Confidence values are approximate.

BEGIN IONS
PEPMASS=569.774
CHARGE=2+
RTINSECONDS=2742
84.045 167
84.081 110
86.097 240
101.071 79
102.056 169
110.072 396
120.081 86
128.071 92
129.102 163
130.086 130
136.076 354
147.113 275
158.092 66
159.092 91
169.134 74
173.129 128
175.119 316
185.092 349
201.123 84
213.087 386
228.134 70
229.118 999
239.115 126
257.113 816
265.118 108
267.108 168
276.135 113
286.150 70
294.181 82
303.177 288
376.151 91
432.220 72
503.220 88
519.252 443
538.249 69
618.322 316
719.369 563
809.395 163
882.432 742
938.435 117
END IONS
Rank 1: [Delta:H(2)C(2)]-TEYTVSEQR (0.80)
Measured neutral mass: 1137.533 Da
Fragment ions: y_1 at 175.119, y_2 at 303.177, y_3 at 432.220, y_4 at 519.252, y_5 at 618.322, y_6 at 719.369, y_7 at 882.432, b_1 at 128.071, b_2 at 257.113, y_1-NH3 at 158.092, y_2-NH3 at 286.150, a_2 at 229.118, internal-TV-CO at 173.129, internal-TV at 201.123, internal-YT at 265.118, immonium E-H2O at 84.045, immonium Q at 101.071, immonium E at 102.056, immonium Y at 136.076

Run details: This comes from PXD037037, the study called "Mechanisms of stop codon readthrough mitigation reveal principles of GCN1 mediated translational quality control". The study covers Caenorhabditis elegans and Homo sapiens. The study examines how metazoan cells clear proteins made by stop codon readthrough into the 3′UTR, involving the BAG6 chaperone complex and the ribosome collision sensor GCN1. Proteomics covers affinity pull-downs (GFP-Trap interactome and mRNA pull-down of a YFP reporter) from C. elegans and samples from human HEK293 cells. The enzyme used for digestion was trypsin. How were the spectra acquired? On Q Exactive HF, using HCD.